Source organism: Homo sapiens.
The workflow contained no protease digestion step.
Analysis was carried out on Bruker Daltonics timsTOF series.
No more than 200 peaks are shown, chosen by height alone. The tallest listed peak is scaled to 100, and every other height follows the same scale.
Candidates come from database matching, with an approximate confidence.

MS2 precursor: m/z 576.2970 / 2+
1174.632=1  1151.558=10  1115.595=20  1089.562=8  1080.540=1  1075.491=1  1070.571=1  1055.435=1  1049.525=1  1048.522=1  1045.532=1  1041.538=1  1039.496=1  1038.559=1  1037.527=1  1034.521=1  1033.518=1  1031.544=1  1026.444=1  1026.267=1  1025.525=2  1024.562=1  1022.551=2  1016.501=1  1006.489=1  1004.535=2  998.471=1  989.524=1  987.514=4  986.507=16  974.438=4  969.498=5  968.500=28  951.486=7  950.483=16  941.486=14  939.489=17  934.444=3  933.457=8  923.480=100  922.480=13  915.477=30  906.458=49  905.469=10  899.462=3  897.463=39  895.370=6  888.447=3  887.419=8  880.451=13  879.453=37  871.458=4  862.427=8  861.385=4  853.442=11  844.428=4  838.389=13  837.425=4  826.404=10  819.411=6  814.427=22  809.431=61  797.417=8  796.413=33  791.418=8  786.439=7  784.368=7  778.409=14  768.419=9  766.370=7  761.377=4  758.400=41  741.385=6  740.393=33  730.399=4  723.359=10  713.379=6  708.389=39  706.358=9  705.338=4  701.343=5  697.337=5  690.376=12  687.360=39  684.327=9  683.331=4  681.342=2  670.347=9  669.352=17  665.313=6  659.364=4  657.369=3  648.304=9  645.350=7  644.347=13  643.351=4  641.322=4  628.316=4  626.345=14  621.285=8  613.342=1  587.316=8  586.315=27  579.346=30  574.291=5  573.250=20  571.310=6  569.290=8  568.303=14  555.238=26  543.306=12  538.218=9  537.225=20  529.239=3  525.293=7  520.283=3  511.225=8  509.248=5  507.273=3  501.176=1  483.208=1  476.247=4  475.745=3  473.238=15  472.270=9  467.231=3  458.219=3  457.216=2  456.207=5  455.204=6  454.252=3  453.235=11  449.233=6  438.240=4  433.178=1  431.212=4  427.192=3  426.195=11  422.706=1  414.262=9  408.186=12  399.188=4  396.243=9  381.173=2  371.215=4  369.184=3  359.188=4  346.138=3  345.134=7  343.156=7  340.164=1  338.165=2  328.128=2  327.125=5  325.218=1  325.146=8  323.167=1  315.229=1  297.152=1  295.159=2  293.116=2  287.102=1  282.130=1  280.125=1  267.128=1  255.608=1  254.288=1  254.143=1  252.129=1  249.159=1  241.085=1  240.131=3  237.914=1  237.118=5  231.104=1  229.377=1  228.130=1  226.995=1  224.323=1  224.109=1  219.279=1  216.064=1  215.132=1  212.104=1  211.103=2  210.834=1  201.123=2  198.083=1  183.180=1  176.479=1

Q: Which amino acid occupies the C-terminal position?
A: Phenylalanine, symbol F.

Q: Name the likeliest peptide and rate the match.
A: EVNTEKLTAF
Assignment confidence: 99%

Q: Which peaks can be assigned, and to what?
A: 237.118 y2; 338.165 y3; 579.346 y5; 708.389 y6; 809.431 y7; 923.480 y8; 1022.551 y9; 343.156 b3; 573.250 b5; 701.343 b6; 814.427 b7; 915.477 b8; 986.507 b9; 690.376 y6-H2O; 791.418 y7-H2O; 905.469 y8-H2O; 906.458 y8-NH3; 453.235 y8-H2O(2+); 1004.535 y9-H2O; 211.103 b2-H2O; 325.146 b3-H2O; 426.195 b4-H2O; 555.238 b5-H2O; 683.331 b6-H2O; 684.327 b6-NH3; 796.413 b7-H2O; 897.463 b8-H2O; 449.233 b8-H2O(2+); 968.500 b9-H2O; 201.123 a2; 786.439 a7; 327.125 int(NTE-H2O); 345.134 int(NTE); 359.188 int(TEK); 414.262 int(KLTA); 472.270 int(TEKL); 473.238 int(NTEK); 212.104 b2-H2O iso1; 328.128 int(NTE-H2O) iso1; 346.138 int(NTE) iso1; 427.192 b4-H2O iso1; 797.417 b7-H2O iso1; 969.498 b9-H2O iso1; 987.514 b9 iso1

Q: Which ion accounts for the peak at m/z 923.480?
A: m/z 923.480 represents y8, namely the last 8 residues (NTEKLTAF), charge 1+.

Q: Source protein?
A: Putative PIP5K1A and PSMD4-like protein (PIPSL, A2A3N6), residues 632 to 641; the same sequence is also encoded elsewhere (other genes: 1).